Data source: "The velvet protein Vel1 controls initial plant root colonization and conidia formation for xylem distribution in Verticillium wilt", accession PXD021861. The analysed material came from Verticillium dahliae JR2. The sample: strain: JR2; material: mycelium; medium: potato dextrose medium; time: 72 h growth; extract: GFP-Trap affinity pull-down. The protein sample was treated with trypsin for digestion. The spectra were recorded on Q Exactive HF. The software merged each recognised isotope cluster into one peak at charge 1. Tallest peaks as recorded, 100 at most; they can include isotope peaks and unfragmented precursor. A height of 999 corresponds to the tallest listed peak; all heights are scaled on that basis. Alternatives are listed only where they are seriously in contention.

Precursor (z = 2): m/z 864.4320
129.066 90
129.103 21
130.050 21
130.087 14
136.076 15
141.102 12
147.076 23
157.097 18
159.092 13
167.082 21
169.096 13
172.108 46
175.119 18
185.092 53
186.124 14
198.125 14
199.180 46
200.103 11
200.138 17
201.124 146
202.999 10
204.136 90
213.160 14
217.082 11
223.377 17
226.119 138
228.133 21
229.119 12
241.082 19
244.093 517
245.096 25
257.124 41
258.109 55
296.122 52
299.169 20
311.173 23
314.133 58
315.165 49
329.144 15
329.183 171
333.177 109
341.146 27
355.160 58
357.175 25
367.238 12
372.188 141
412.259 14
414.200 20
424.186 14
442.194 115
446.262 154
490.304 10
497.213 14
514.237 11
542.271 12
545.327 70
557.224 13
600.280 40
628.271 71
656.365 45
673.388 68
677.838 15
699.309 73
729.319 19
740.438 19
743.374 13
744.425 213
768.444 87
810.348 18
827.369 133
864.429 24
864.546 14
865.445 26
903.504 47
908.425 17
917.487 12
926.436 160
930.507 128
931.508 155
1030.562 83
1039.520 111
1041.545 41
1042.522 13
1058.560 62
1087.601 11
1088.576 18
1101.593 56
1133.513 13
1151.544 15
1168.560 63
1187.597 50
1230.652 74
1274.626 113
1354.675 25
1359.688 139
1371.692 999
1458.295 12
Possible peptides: {"GADIPSEQWAQVIE[Carbamidomethyl]K": "45%", "GADIPSEQWAQVIEK[Carbamidomethyl]": "25%"}
These differ only in where the modification sits.
Ion assignments, taking the likeliest candidate:
mz,ion
333.177,y2
446.262,y3
545.327,y4
673.388,y5
744.425,y6
930.507,y7
1058.560,y8
1187.597,y9
1274.626,y10
1371.692,y11
129.066,b2
244.093,b3
357.175,b4
129.103,y1-H2O
130.087,y1-NH3
315.165,y2-H2O
656.365,y5-NH3
1041.545,y8-NH3
1354.675,y11-NH3
677.838,y11-NH3^2
329.183,a4
864.429,precursor^2
157.097,internal PS-CO
167.082,internal PS-H2O
172.108,internal AQ-CO
185.092,internal PS
200.103,internal AQ
200.138,internal QV-CO
201.124,internal DI-CO
213.160,internal VI
217.082,internal SE
228.133,internal QV
229.119,internal DI
258.109,internal EQ
296.122,internal PSE-H2O
299.169,internal AQV
314.133,internal PSE
412.259,internal AQVI
442.194,internal PSEQ
628.271,internal PSEQW
699.309,internal PSEQWA
159.092,imm(W)
245.096,b3 iso1